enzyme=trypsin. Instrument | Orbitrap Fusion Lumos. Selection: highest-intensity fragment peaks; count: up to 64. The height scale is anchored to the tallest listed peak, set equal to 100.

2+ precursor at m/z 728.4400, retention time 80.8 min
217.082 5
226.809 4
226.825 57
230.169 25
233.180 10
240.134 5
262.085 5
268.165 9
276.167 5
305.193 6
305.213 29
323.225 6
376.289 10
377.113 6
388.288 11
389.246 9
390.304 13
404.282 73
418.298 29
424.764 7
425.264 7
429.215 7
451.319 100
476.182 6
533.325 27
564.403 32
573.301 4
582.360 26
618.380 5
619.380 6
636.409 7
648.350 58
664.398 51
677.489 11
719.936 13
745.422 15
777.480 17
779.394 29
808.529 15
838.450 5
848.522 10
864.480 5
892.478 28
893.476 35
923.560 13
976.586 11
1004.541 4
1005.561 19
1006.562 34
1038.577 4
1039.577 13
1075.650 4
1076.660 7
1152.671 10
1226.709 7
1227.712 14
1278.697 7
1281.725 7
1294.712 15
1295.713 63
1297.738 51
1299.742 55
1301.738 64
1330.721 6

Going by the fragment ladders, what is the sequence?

For precursor m/z 728.4400 and charge 2+: neutral mass 1454.865 Da.

y ions in order from the C-terminus, measured from water plus a proton (19.018):
y1 451.319: +432.301 = K(+304.21)
y2 564.403: +113.084 = L/I
y3 677.489: +113.086 = L/I
y4 808.529: +131.040 = M
y5 923.560: +115.031 = D
y6 1038.577: +115.017 = D
Step from the last y ion to MH+: 417.30 = L/I with the terminal +304.21

b series, read from the N-terminus, beginning at a proton (1.007):
b1 418.298: +417.291 = L/I with the terminal +304.21
b2 533.325: +115.027 = D
b3 648.350: +115.025 = D
b4 779.394: +131.044 = M
b5 892.478: +113.084 = L/I
b6 1005.561: +113.083 = L/I
Remainder from the last b ion to MH+ minus water: 432.30 = K(+304.21)

Peptide matched to the spectrum: [TMTpro]-LDDMLLK[TMTpro], computed mass 1454.866 Da. The mass differences alone cannot distinguish L from I.

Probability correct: 99%
Ions assigned:
  451.32 y1
  564.40 y2
  677.49 y3
  808.53 y4
  923.56 y5
  1038.58 y6
  418.30 b1
  533.33 b2
  648.35 b3
  779.39 b4
  892.48 b5
  1005.56 b6
  390.30 a1
  864.48 a5
  719.94 prec-NH3++
  305.21 tag ion
Another precursor seems to contribute: [TMTpro]-VPYIAQVM[Oxidation]NDAPAVASTDYMK[TMTpro] [z=4] - y2 582.36, b3 664.40, y3 745.42, b4 777.48, b5 848.52, b7 1075.65